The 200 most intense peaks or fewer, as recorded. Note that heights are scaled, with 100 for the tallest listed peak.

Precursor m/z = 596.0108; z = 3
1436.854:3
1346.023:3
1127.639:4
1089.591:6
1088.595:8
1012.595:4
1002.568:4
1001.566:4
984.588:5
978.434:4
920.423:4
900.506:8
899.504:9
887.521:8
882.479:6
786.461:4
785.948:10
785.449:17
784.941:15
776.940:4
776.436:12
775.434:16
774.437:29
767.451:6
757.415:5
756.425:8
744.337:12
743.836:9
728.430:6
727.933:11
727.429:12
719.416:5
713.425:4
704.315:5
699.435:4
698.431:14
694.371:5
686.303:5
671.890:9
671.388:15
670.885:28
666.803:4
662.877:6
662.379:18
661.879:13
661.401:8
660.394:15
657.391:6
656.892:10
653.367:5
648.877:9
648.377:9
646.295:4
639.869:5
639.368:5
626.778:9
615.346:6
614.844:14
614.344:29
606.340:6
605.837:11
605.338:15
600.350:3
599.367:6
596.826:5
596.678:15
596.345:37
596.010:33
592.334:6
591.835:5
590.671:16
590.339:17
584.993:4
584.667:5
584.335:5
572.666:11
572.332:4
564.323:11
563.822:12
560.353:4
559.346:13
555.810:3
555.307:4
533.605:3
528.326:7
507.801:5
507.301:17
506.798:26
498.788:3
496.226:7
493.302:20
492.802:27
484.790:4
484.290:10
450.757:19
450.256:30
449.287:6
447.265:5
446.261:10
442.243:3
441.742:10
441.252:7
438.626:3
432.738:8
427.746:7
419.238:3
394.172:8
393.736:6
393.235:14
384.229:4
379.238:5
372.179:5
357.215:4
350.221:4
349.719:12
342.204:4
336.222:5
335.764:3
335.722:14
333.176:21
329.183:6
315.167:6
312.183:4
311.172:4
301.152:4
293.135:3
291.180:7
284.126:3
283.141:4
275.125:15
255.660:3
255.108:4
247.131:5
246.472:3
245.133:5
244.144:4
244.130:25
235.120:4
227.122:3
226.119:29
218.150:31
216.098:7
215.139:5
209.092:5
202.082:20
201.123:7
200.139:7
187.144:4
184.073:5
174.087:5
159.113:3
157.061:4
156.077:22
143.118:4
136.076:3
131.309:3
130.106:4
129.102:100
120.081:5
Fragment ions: 218.150 is y2 +KA; 333.176 is y3 +D; 446.261 is y4 +L; 559.346 is y5 +L; 660.394 is y6 +T; 774.437 is y7 +N; 887.521 is y8 +I; 1001.566 is y9 +N; 1088.595 is y10 +S; 528.326 is b4; 599.367 is b5 +A; 698.431 is b6 +V; 349.719 is b6^2; 393.235 is b7^2 +S; 899.504 is b8 +N; 450.256 is b8^2; 1012.595 is b9 +I; 506.798 is b9^2; 563.822 is b10^2 +N; 614.344 is b11^2 +T; 670.885 is b12^2 +L; 727.429 is b13^2 +L; 784.941 is b14^2 +D; 200.139 is y2-18; 201.123 is y2-17; 315.167 is y3-18; 756.425 is y7-18; 757.415 is y7-17; 255.108 is b2-17; 255.660 is b4-18^2; 291.180 is b5-18^2; 767.451 is b7-18; 384.229 is b7-18^2; 882.479 is b8-17; 441.252 is b8-18^2; 441.742 is b8-17^2; 555.307 is b10-17^2; 605.338 is b11-18^2; 661.879 is b12-18^2; 662.379 is b12-17^2; 244.144 is a2; 590.339 is precursor-17^3; 596.010 is precursor^3; 174.087 is SN-28 internal; 184.073 is SN-18 internal; 187.144 is TL-28 internal; 202.082 is SN internal; 215.139 is TL internal; 216.098 is NT internal; 244.130 is DK internal; 283.141 is VSN-18 internal; 301.152 is VSN internal; 311.172 is INT-18 internal; 329.183 is INT internal; 342.204 is LLD internal; 357.215 is LDK internal; 245.133 is DK internal+i; 350.221 is b6^2+i; 393.736 is b7^2+i; 442.243 is b8-17^2+i; 447.265 is y4+i; 450.757 is b8^2+i; 507.301 is b9^2+i; 507.801 is b9^2+2i; 555.810 is b10-17^2+i; 560.353 is y5+i; 564.323 is b10^2+i; 590.671 is precursor-17^3+i; 596.345 is precursor^3+i; 596.678 is precursor^3+2i; 605.837 is b11-18^2+i; 606.340 is b11-18^2+2i; 614.844 is b11^2+i; 615.346 is b11^2+2i; 661.401 is y6+i; 662.877 is b12-17^2+i; 671.388 is b12^2+i; 671.890 is b12^2+2i; 699.435 is b6+i; 727.933 is b13^2+i; 728.430 is b13^2+2i; 775.434 is y7+i; 776.436 is y7+2i; 785.449 is b14^2+i; 785.948 is b14^2+2i; 900.506 is b8+i; 1002.568 is y9+i; 1089.591 is y10+i
Possible sequences:
1) DRKKAVSNINTLLDKA 0.99
Elemental formula: C76H136N24O25 | Monoisotopic mass: 1785.0108 Da | Error: -0.2 ppm | Order not fixed by the main ion series: D1-K4, K15-A16

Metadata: The peptides come from proteins digested with Asp-N. Instrument: Orbitrap Exploris 480 (fragmentation by HCD).